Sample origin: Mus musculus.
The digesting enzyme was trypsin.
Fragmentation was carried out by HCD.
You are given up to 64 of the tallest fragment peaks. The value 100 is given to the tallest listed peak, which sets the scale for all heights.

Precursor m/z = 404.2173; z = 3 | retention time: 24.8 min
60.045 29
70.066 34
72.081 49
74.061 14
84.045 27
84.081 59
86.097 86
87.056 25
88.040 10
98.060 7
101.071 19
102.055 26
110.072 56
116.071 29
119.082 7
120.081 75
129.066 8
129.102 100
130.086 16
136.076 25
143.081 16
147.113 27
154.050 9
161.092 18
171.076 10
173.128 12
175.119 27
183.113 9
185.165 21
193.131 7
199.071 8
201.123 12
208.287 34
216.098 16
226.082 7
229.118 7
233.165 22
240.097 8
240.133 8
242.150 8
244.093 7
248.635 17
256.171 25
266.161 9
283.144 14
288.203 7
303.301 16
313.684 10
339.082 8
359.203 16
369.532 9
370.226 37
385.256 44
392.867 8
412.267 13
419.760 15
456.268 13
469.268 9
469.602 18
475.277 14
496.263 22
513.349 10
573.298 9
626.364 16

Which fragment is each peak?
147.113 [y1 +K] | 74.061 [y1++] | 412.267 [y3 +HK] | 256.171 [y4++ +V] | 626.364 [y5 +D] | 313.684 [y5++] | 370.226 [y6++ +I] | 419.760 [y7++ +V] | 244.093 [b2 +NE] | 129.102 [y1-H2O] | 130.086 [y1-NH3] | 475.277 [y8-H2O++] | 226.082 [b2-H2O] | 87.056 [a1] | 216.098 [a2] | 72.081 [imm(V)] | 84.045 [imm(E-H2O)] | 84.081 [imm(K-NH3)] | 86.097 [imm(L/I)] | 88.040 [imm(D)] | 102.055 [imm(E)] | 110.072 [imm(H)]

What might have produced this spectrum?
NEEVIDVHKK (near certain)

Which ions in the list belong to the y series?
y1, y3, y4, y5, y6 and y7.

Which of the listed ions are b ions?
b2.

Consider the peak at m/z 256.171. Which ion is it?
The identity of the m/z 256.171 peak is y4++: the last 4 residues (VHKK), charge 2+.